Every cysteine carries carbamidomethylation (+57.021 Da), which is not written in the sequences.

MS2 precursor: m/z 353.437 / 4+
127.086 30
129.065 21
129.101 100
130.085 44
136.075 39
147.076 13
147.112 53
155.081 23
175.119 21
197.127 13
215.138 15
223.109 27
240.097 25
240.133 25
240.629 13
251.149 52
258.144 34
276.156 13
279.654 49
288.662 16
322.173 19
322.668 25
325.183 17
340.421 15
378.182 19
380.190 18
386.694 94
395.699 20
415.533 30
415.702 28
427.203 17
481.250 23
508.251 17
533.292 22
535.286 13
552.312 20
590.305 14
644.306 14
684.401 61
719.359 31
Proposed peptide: LHEQLEQEKEK 0.99
Formula: C60H99N17O22 | Explained intensity: 45% | Bonds covered: 7 of 10 | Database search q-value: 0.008 | Protein: Ribosome-binding protein 1 (tcc-1, Q9GRZ9) | Protein positions: 316-326 | Neutral mass: 1409.719 Da | Stretches of unproven order: L1-H2, E6-Q7, E8-K9
Marked peaks: {"y1": 147.112, "y2": 276.156, "y4": 533.292, "y6^2+": 395.699, "b2": 251.149, "b3": 380.190, "b4": 508.251, "y1-18": 129.101, "y1-17": 130.085, "y2-18": 258.144, "y5-18^2+": 322.173, "y5-17^2+": 322.668, "y6-18^2+": 386.694}

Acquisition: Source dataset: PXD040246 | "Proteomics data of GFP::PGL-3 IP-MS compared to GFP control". organism=Caenorhabditis elegans. Recorded for this sample: material: embryos; treatment: heat stress (26 °C); extract: GFP-Trap immunoprecipitation. Proteolytic enzyme: trypsin. The instrument in this experiment was Orbitrap Exploris 480; ions were fragmented by HCD.